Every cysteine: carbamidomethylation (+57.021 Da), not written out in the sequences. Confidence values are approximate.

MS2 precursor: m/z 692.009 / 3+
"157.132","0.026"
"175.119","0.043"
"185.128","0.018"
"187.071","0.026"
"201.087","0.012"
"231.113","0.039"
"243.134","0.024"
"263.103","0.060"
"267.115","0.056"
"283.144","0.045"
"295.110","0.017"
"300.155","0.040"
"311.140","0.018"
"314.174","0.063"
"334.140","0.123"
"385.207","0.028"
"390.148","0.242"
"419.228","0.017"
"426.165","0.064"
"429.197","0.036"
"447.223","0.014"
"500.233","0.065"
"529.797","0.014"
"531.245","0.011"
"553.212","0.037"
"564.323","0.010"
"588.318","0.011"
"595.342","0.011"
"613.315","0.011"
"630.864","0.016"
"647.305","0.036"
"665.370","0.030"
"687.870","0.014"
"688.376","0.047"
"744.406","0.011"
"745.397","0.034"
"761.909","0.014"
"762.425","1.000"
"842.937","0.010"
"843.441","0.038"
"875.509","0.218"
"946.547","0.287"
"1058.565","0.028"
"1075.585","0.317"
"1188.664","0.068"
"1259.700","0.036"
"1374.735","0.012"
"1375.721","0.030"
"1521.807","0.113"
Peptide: (pyro)-QFMYFDALEALPTNFKR, very strong
Chemical formula: C98H140N22O26S; Theoretical neutral mass: 2073.0030 Da; From protein: Ubiquitin-activating enzyme E1 1 (SMACR_01774, A0A8S9A3E3); Location: 398-414; Species: Sordaria macrospora; Neutral mass: 2073.005 Da; Residues whose order the peaks leave open: Q1-M3, N14-K16
Peak identities: 175.119 y1 | 564.323 y4 | 665.370 y5 | 762.425 y6 | 875.509 y7 | 946.547 y8 | 1075.585 y9 | 1188.664 y10 | 1259.700 y11 | 1374.735 y12 | 687.870 y12^2 | 1521.807 y13 | 842.937 y14^2 | 390.148 b3 | 553.212 b4 | 744.406 y6-H2O | 745.397 y6-NH3 | 1058.565 y9-NH3 | 231.113 a2 | 157.132 int. AL-CO | 185.128 int. AL | 187.071 int. DA | 201.087 int. EA | 243.134 int. LE | 263.103 int. FD | 267.115 int. MY-CO | 283.144 int. YF-CO | 295.110 int. MY | 300.155 int. DAL | 311.140 int. YF | 334.140 int. FDA | 385.207 int. ALEA | 426.165 int. YFD | 429.197 int. DALE | 447.223 int. FDAL

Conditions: The sample was prepared from Sordaria macrospora. Conditions of this sample: strain: R19027 (wild type); genotype: wild type; genome: PRJNA391581; material: mycelium; time: 7 days; medium: BMM liquid medium; method: trypsin digestion, pH 8. Protease for the digest: trypsin.